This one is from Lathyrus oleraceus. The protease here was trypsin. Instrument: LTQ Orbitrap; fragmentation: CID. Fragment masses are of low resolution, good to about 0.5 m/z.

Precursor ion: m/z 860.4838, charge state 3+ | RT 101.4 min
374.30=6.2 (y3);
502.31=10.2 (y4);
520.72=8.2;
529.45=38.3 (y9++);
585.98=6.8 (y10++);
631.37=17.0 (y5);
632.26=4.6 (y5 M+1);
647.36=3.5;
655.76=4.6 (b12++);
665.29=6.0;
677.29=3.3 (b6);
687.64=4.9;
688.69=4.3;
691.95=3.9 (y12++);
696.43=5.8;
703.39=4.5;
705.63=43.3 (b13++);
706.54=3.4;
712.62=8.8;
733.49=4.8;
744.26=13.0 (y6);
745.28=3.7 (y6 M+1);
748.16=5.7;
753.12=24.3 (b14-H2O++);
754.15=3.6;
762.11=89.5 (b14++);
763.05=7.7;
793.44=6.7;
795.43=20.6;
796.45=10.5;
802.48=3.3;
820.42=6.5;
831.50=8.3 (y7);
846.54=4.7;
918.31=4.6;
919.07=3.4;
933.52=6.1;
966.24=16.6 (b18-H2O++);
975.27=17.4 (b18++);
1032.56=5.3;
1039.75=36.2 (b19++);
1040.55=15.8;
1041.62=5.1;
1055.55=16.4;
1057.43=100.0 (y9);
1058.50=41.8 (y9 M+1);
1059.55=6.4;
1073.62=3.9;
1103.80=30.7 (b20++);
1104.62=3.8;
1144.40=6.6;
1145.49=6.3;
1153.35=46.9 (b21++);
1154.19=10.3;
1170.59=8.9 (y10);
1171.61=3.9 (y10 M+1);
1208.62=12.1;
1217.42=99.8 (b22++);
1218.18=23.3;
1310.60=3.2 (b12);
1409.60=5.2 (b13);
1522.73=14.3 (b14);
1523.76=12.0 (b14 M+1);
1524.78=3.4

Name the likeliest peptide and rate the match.
- FTEPTTPKPVVIVLPESLEQVQK: 0.99

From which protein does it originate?
FAD-binding PCMH-type domain-containing protein (KIW84_063536, A0A9D4W9T6, Pisum sativum), residues 74 to 96.

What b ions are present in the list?
b6, b12, b13, b14, b18, b19, b20, b21 and b22.

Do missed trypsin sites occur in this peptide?
No site was missed.

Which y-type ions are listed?
y3, y4, y5, y6, y7, y9, y10 and y12.